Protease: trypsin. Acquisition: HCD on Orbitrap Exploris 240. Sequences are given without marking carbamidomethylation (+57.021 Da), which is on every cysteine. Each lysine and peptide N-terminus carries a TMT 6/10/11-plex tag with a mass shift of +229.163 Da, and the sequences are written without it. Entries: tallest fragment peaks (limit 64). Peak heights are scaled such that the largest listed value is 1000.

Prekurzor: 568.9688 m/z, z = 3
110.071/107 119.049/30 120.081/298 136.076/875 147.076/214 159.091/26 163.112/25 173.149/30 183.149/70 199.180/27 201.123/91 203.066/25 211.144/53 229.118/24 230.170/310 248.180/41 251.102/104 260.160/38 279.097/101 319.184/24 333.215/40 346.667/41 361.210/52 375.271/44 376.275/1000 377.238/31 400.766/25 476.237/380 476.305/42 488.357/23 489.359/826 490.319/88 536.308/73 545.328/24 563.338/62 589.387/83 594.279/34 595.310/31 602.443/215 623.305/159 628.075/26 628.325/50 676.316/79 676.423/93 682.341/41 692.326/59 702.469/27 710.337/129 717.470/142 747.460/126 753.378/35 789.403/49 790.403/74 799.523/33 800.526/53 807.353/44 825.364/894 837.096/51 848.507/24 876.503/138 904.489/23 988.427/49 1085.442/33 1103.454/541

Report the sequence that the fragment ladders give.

The 3+ precursor at m/z 568.9688 corresponds to a neutral mass of 1703.885 Da.

y series from the C-terminal end, starting value H2O + H+ (19.018):
y1 376.275: +357.257 = K(+229.16)
y2 489.359: +113.084 = L/I
y3 602.443: +113.084 = L/I
y4 717.470: +115.027 = D
Beyond the last y ion, up to the whole peptide (MH+): 987.42 = residues left unassigned

Here is the b series, read from the N-terminus and starting from a proton (1.007):
b1 361.210: +360.203 = M with the terminal +229.16
b2 476.237: +115.027 = D
b3 623.305: +147.068 = F
b4 710.337: +87.032 = S
b5 825.364: +115.027 = D
b6 988.427: +163.063 = Y
b7 1103.454: +115.027 = D
Subtract the last b ion from the whole peptide (MH+, less water): 583.43 = residues left unassigned

For the matched peptide, MDFSDYDLLK, the calculated mass is 1703.885 Da. The mass differences alone cannot distinguish L from I.

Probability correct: 0.99
Fragment annotation: imm F 120.081, imm Y 136.076, internal DL-CO 201.123, internal SD 203.066, internal DL 229.118, cleaved tag 230.170, internal DY-CO 251.102, internal DY 279.097, a1+ 333.215, b1+ 361.210, y1+ 376.275, b2+ 476.237, y2+ 489.359, a3+ 595.310, y3+ 602.443, b3+ 623.305, a4+ 682.341, b4-H2O+ 692.326, b4+ 710.337, y4+ 717.470, b5-H2O+ 807.353, b5+ 825.364, b6+ 988.427, b7-H2O+ 1085.442, b7+ 1103.454
Another precursor seems to contribute: FVSLAELQ [z=2] - y1+ 147.076, y2+ 260.160, b2+ 476.305, b3+ 563.338, b4+ 676.423, b5+ 747.460, b6+ 876.503